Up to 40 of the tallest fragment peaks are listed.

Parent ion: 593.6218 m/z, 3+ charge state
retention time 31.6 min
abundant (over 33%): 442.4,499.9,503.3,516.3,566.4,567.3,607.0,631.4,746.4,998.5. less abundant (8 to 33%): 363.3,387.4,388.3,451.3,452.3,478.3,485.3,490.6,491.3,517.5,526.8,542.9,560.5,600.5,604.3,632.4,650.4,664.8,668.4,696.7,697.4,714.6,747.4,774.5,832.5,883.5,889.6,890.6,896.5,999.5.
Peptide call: (itraq8)-M(ox)DTIDHDDEVIR
Match confidence: 0.99
Alternative assignments: nothing close
Mods: an iTRAQ 8-plex tag on the N-terminus and oxidation on M1; Chemical formula: C66[13C]7H119N20[15N]O28S; Theoretical neutral mass: 1777.8459 Da; Explained intensity: 48%; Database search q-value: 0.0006; Stretches of unproven order: H6-D7, V10-R12
Fragment ions:
387.4  y3+
516.3  y4+
631.4  y5+
883.5  y7+
442.4  y7++
998.5  y8+
499.9  y8++
607.0  y10++
452.3  b1+
668.4  b3+
896.5  b5+
650.4  b3-H2O+
746.4  y6+ or b10++
999.5  y8+ M+1

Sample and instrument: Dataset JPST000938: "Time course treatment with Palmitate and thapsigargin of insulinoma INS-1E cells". The sample material stems from Rattus rattus. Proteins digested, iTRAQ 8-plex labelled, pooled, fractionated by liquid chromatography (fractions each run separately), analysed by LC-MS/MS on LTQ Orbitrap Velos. Sample conditions: material: INS-1E insulinoma cells; strain: INS-1E. The digest was prepared with trypsin. Spectra from LTQ Orbitrap Velos, fragmentation method CID. Fragments were measured at unit resolution, so match them within 0.5 m/z.